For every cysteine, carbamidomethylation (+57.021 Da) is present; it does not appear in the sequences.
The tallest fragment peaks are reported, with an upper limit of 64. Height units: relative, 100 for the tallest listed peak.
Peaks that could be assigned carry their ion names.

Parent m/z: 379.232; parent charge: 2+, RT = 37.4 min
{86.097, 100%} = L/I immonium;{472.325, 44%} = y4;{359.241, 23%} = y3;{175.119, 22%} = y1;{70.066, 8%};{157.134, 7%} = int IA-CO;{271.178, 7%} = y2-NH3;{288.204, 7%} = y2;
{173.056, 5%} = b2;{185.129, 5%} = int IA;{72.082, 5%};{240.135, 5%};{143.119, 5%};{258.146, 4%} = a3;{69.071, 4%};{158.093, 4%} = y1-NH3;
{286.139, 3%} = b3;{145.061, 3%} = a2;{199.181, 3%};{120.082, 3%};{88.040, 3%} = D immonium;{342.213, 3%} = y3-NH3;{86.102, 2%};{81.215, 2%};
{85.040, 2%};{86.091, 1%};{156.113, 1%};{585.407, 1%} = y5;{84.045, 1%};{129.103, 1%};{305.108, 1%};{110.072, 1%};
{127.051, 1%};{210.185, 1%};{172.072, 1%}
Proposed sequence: GDIIAIR (0.99)
Mods: none; Bond coverage: 5 of 6; Species: Sordaria macrospora; Order not fixed by the main ion series: G1-D2

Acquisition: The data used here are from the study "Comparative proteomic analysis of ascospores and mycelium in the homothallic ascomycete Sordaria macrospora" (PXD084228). The sample under study is from Sordaria macrospora. Conditions of this sample: genotype: wild type; medium: SWG medium. Cleavage enzyme: trypsin. These are HCD spectra acquired on Q Exactive HF.